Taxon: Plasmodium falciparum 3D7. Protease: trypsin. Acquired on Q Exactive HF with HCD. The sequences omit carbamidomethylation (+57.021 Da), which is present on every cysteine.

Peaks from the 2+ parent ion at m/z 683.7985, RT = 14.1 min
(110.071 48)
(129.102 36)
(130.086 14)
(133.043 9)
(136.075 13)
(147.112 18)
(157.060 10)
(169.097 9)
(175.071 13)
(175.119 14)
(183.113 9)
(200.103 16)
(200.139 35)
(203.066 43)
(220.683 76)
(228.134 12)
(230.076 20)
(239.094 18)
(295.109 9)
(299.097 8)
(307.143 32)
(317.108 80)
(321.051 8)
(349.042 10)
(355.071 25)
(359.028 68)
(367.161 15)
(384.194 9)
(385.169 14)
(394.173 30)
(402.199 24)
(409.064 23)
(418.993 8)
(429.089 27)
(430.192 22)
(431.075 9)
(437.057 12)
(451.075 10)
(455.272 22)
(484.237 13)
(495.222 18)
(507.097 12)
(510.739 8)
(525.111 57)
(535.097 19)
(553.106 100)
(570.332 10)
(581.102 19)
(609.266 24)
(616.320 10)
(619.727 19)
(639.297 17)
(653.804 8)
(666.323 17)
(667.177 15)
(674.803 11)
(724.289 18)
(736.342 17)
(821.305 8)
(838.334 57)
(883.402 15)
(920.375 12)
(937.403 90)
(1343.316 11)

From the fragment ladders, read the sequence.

The neutral mass calculated from the precursor m/z 683.7985 and charge 2+ is 1365.582 Da.

The y series goes from the C-terminus, and its starting value is water plus a proton (19.018):
y1 147.112: +128.094 = K
y2 307.143: +160.031 = C(+57.02)
y3 394.173: +87.030 = S
y4 495.222: +101.049 = T
y5 609.266: +114.044 = N
y6 724.289: +115.023 = D
y7 838.334: +114.045 = N
y8 937.403: +99.069 = V
From the last y ion to the whole peptide (MH+): 429.19 = a gap, not read here

b series (read from the N-terminus; start 1.007, a proton):
b2 203.066: +202.059 = a gap, perhaps A + M, or D + S
b3 317.108: +114.042 = N
b4 430.192: +113.084 = L/I

From these steps alone: {202.059}NLVNDNTSCK. Mass does not tell L from I, so L stands for either.

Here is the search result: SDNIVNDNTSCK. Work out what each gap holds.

202.059: SD, 202.059 by calculation
Its calculated mass is 1365.583 Da, and the precursor gives 1365.582.

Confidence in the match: 99%
Assigned peaks:
937.403,y8
317.108,b3
838.334,y7
203.066,b2
129.102,y1-H2O
307.143,y2
394.173,y3
402.199,a4
609.266,y5
430.192,b4
724.289,y6
495.222,y4
147.112,y1
130.086,y1-NH3
175.071,a2
920.375,y8-NH3
133.043,Imm-C(cam)
299.097,b3-H2O
821.305,y7-NH3